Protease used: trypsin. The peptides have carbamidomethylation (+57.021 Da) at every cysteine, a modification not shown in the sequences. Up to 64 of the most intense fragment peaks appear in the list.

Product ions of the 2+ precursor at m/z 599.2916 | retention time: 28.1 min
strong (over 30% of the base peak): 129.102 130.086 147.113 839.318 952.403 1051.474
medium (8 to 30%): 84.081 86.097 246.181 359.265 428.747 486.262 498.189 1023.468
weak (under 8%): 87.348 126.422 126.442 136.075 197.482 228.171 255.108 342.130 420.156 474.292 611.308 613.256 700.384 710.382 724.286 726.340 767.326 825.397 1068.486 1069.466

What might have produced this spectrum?
[Gln->pyro-Glu]-QDDRPEDIVK
How sure: 0.99

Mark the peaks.
imm K-NH3 = 84.08, imm L/I = 86.10, y1-H2O = 129.10, y1-NH3 = 130.09, y1 = 147.11, y2-H2O = 228.17, y2 = 246.18, internal PED = 342.13, y3 = 359.27, b7^2 = 420.16, y7^2 = 428.75, y4 = 474.29, y8^2 = 486.26, b4 = 498.19, y6 = 700.38, b6 = 724.29, b7 = 839.32, b8 = 952.40, a9 = 1023.47, b9 = 1051.47

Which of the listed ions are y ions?
y1, y2, y3, y4, y6, y7 and y8.

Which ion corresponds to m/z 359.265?
What appears at m/z 359.265 is y3, namely the last 3 residues (IVK), charge 1+.